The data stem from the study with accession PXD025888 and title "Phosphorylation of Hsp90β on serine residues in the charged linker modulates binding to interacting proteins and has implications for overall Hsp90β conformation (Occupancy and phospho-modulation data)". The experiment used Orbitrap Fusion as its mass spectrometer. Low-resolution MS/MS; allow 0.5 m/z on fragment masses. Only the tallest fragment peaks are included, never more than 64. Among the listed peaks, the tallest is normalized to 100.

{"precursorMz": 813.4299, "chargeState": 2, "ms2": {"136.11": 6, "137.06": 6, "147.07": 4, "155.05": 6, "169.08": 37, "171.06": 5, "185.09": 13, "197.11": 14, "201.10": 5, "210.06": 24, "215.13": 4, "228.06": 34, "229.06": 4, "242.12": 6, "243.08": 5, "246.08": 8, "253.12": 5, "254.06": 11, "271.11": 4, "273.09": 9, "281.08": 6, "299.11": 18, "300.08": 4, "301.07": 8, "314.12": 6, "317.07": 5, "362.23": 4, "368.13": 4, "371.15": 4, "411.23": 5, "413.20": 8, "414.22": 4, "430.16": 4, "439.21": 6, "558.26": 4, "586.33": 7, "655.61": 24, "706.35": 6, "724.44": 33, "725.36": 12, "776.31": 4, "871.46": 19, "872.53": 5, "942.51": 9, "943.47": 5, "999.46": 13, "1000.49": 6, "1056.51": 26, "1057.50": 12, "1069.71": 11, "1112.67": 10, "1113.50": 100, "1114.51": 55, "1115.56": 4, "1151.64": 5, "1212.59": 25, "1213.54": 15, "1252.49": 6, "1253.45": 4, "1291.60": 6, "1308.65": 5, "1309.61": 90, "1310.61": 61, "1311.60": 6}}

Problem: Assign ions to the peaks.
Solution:
m/z 1113.50: y(11)
m/z 1309.61: y(13)
m/z 1310.61: y(13) isotope
m/z 1114.51: y(11) isotope
m/z 228.06: b(3)-H2O
m/z 724.44: y(6)
m/z 1056.51: y(10)
m/z 1212.59: y(12)
m/z 655.61: y(13)++
m/z 871.46: y(7)
m/z 299.11: b(4)-H2O
m/z 999.46: y(9) or b(12)
m/z 185.09: y(1)
m/z 1057.50: y(10) isotope
m/z 725.36: y(6) isotope
m/z 942.51: y(8)
m/z 413.20: y(3)
m/z 246.08: b(3)
m/z 314.12: y(2)
m/z 1291.60: y(13)-H2O
m/z 706.35: y(6)-H2O
m/z 317.07: b(4)
m/z 872.53: y(7) isotope
m/z 943.47: y(8) isotope

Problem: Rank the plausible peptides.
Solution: GSTAPVGGGAFPTIVER(+10.01) (99%)

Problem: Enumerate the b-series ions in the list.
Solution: b3 and b4.

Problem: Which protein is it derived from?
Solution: Protein disulfide-isomerase A6 (PDIA6, Q15084), residues 393 to 409.

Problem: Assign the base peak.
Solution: mz=1113.50; ion=y(11); description=the last 11 residues (GGGAFPTIVER), charge 1+